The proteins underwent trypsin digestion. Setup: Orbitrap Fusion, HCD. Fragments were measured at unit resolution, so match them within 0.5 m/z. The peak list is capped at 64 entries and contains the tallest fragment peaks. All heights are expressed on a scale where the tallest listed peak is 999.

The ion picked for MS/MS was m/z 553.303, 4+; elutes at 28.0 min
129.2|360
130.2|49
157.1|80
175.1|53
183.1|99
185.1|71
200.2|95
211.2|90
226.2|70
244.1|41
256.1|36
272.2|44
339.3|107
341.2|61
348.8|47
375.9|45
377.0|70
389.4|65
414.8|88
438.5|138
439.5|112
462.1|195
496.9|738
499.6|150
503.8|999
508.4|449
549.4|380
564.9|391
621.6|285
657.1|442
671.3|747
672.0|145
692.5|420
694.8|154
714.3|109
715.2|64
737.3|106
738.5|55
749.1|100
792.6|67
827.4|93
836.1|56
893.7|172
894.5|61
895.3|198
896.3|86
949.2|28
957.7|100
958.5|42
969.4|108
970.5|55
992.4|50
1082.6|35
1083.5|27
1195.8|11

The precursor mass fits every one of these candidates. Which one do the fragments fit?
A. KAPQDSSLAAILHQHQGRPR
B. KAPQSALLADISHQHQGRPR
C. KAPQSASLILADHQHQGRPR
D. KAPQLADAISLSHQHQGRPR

Which one? A, KAPQDSSLAAILHQHQGRPR. Matched b and y ions: 28 for A, 14 for B, 16 for C and 13 for D.

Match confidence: near certain, 99%
Annotation: 157.1 = y1-H2O+ | 175.1 = y1+ | 183.1 = b2-NH3+ | 200.2 = b2+ | 272.2 = y2+ | 375.9 = y6++ | 438.5 = y11+++ | 462.1 = y12+++ | 508.4 = y8++ | 564.9 = y9++ | 621.6 = y10++ | 657.1 = y11++ | 671.3 = y18+++ | 692.5 = y12++ | 694.8 = y19+++ | 714.3 = b7+ | 715.2 = b7+ 13C | 749.1 = y13++ | 792.6 = y14++ | 827.4 = b8+ | 836.1 = y15++ | 893.7 = y16++ | 957.7 = y17++ | 969.4 = b10+ | 970.5 = b10+ 13C | 1082.6 = b11+ | 1083.5 = b11+ 13C | 1195.8 = b12+